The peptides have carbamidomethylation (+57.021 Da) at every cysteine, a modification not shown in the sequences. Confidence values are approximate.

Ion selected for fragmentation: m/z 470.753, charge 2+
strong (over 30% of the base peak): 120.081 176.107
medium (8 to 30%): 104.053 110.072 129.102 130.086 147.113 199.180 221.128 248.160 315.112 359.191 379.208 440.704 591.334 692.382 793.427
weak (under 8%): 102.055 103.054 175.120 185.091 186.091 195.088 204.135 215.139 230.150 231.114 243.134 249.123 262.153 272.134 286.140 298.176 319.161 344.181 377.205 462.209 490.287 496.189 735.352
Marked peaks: 147.113 [y1 +K], 248.160 [y2 +T], 377.205 [y3 +E], 490.287 [y4 +L], 591.334 [y5 +T], 692.382 [y6 +T], 793.427 [y7 +T], 249.123 [b2 +FT], 129.102 [y1-H2O], 130.086 [y1-NH3], 230.150 [y2-H2O], 359.191 [y3-H2O], 231.114 [b2-H2O], 221.128 [a2], 215.139 [int TL], 243.134 [int LE], 344.181 [int TLE], 102.055 [imm E], 120.081 [imm F]
Shortlist:
1. FTTTLETK: 99%
PTMs: none
Molecular formula: C42H69N9O15
Intensity explained: 60%
Bond coverage: 7 of 7
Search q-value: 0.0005

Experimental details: Peptides were generated by digestion with trypsin. The spectra come from Q Exactive HF, and fragmentation was by HCD.